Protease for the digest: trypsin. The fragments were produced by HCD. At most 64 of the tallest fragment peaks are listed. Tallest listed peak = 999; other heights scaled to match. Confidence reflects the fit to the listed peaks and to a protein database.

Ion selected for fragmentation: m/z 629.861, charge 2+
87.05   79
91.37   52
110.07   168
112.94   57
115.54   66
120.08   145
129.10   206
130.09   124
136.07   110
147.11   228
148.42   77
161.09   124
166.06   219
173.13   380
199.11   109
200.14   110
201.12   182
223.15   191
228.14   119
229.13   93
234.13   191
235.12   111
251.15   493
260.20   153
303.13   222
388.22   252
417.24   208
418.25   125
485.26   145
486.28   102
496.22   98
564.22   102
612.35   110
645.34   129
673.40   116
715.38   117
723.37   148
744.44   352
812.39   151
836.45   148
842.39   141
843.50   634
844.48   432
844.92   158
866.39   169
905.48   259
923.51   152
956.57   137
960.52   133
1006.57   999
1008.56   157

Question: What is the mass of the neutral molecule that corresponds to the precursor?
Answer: In daltons, 1257.707, from (m/z − 1.00728) × 2.

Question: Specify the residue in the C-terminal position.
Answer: The residue is lysine (K).

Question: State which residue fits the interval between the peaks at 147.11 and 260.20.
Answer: It works out to 113.09, which fits leucine or isoleucine (L/I) (residue mass 113.08).

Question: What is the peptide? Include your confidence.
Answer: TSNIVAHYLIK
Probability: 0.99

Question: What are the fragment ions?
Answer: [(87.05, "immonium N"), (110.07, "immonium H"), (129.10, "y1-H2O"), (130.09, "y1-NH3"), (136.07, "immonium Y"), (147.11, "y1"), (161.09, "a2"), (260.20, "y2"), (303.13, "b3"), (673.40, "y5"), (723.37, "b7"), (744.44, "y6"), (843.50, "y7")]

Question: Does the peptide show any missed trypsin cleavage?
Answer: None were missed.

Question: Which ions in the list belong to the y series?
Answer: y1, y2, y5, y6 and y7.